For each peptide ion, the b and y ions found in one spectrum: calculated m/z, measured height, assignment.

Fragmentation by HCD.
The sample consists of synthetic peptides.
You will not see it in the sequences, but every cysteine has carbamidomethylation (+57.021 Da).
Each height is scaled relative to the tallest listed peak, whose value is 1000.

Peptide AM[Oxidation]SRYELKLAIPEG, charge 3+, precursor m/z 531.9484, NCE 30
> 1179.619;30 b10+
> 1108.582;40 b9+
> 995.498;120 b8+
> 867.403;550 b7+
> 759.903;30 b13++
> 754.319;220 b6+
> 688.383;60 y12++
> 646.855;900 b11++
> 590.313;890 b10++
> 554.795;370 b9++
> 498.253;140 b8++
> 462.213;40 b4+
> 434.205;10 b7++
> 415.219;30 y4+
> 377.663;20 b6++
> 302.135;1000 y3+
> 219.080;90 b2+
> 205.082;60 y2+

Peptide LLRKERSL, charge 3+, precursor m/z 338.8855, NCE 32
> 632.373;140 y5+
> 504.278;50 y4+
> 451.283;1000 y7++
> 442.277;30 b7++
> 394.741;890 y6++
> 375.235;40 y3+
> 219.134;20 y2+
> 132.102;30 y1+

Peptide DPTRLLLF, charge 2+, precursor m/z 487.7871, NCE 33
> 859.540;20 y7+
> 809.488;430 b7+
> 762.487;190 y6+
> 696.404;1000 b6+
> 661.440;60 y5+
> 583.320;520 b5+
> 470.236;240 b4+
> 430.274;30 y7++
> 405.248;50 b7++
> 348.706;140 b6++
> 292.164;90 b5++
> 279.170;260 y2+
> 235.622;40 b4++
> 213.087;30 b2+
> 166.086;870 y1+

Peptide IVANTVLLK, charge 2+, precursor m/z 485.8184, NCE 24
> 857.545;150 y8+
> 758.477;1000 y7+
> 687.440;90 y6+
> 573.397;30 y5+
> 499.287;20 b5+
> 472.349;20 y4+
> 429.276;60 y8++
> 379.742;10 y7++
> 373.281;40 y3+
> 284.197;60 b3+
> 260.197;30 y2+
> 213.160;730 b2+
> 147.113;40 y1+

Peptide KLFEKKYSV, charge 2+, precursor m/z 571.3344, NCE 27
> 1024.583;40 b8+
> 1013.567;480 y8+
> 937.551;220 b7+
> 900.483;1000 y7+
> 774.487;200 b6+
> 753.414;210 y6+
> 646.392;190 b5+
> 624.372;220 y5+
> 518.297;100 b4+
> 512.795;510 b8++
> 507.287;320 y8++
> 496.277;220 y4+
> 469.279;260 b7++
> 450.745;180 y7++
> 389.255;70 b3+
> 387.747;30 b6++
> 368.182;110 y3+
> 242.186;200 b2+
> 205.118;300 y2+
> 118.086;30 y1+